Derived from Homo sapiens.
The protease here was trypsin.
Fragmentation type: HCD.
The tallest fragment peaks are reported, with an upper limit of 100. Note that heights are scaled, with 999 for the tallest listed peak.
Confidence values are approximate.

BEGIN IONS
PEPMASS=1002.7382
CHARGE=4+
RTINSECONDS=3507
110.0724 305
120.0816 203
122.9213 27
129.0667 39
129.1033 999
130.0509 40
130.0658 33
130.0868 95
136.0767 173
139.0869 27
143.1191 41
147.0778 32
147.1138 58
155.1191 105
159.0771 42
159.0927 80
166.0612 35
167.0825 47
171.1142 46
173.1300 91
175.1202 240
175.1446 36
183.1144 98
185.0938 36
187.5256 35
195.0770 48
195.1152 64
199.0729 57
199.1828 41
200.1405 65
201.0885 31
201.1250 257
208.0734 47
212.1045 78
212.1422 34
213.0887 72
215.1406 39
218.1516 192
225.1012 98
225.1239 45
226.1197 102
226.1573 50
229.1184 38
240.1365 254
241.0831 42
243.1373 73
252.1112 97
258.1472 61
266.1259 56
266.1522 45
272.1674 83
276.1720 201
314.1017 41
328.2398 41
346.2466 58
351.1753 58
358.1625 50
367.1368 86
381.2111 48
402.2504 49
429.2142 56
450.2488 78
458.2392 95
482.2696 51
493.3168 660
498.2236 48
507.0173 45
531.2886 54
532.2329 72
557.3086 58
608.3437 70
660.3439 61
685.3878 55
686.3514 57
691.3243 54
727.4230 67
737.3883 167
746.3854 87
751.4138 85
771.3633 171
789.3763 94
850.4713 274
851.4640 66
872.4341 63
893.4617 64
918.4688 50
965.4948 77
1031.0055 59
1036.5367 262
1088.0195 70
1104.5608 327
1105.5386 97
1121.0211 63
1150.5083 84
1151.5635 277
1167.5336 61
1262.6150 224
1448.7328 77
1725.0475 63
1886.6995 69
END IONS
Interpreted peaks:
147.1138 y_1 +K
218.1516 y_2 +A
346.2466 y_3 +K
493.3168 y_4 +F
608.3437 y_5 +D
737.3883 y_6 +E
850.4713 y_7 +I
965.4948 y_8 +D
1036.5367 y_9 +A
1151.5635 y_10 +D
201.1250 b_2 +LS
532.2329 b_5 +SED
789.3763 b_7 +KE
1150.5083 b_10 +TME
129.1033 y_1-H2O
130.0868 y_1-NH3
200.1405 y_2-H2O
183.1144 b_2-H2O
771.3633 b_7-H2O
173.1300 a_2
358.1625 VEE internal
429.2142 IEW internal
557.3086 KIEW internal
110.0724 immonium H
120.0816 immonium F
159.0927 immonium W
Possible identities:
- LSSEDKETMEKAVEEKIEWLESHQDADIEDFKAK: fairly confident
Modifications: none; Monoisotopic mass: 4006.8994 Da; Precursor mass error: +6.1 ppm; Species: Homo sapiens; Precursor neutral mass: 4006.924 Da; Residues whose order the peaks leave open: L1-S2, S3-D5, K6-E7, T8-E10, K11-Q24